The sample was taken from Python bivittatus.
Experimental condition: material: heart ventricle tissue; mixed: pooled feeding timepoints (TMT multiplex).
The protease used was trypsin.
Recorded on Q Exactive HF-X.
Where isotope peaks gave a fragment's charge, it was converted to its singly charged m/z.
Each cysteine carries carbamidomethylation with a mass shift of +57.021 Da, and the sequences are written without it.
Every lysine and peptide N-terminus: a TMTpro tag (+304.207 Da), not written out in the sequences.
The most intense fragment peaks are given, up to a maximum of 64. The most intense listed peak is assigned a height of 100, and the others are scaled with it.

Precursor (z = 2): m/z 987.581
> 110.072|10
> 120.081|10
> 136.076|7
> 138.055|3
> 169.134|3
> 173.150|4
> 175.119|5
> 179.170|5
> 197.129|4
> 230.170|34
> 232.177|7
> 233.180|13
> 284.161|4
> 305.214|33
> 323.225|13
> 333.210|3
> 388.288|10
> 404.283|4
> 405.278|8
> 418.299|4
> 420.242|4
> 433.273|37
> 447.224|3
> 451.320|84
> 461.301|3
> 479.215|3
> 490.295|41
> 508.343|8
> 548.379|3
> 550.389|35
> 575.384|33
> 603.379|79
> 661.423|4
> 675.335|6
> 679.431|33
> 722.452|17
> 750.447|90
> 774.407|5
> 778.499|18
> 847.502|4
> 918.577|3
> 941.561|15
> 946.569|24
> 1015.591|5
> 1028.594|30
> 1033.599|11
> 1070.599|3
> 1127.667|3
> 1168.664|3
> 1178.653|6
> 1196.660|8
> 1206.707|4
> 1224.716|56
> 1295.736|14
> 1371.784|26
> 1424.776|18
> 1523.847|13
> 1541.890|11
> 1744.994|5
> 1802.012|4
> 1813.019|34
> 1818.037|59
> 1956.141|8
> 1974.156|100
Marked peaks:
451.320,y1
550.389,y2
679.431,y3
778.499,y4
941.561,y5
1028.594,y6
1127.667,y7
1224.716,y8
1371.784,y9
1541.890,y11
433.273,b1
490.295,b2
603.379,b3
750.447,b4
847.502,b5
946.569,b6
1033.599,b7
1196.660,b8
1295.736,b9
1424.776,b10
1523.847,b11
661.423,y3-H2O
1206.707,y8-H2O
1015.591,b7-H2O
1178.653,b8-H2O
405.278,a1
575.384,a3
722.452,a4
918.577,a6
1168.664,a8
1974.156,precursor
169.134,int PV-CO
197.129,int PV
284.161,int PVS
447.224,int PVSY
479.215,int SYVE
675.335,int PVSYVE
120.081,imm(F)
136.076,imm(Y)
305.214,tag ion
Proposed sequence: QGIFPVSYVEVK (confidence 99%)
PTMs: only the fixed ones
Calculated monoisotopic mass: 1973.1483 Da
Intensity explained: 78%
Cleavages seen: 11 of 11
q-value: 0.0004
Measured neutral mass: 1973.147 Da
Stretches of unproven order: none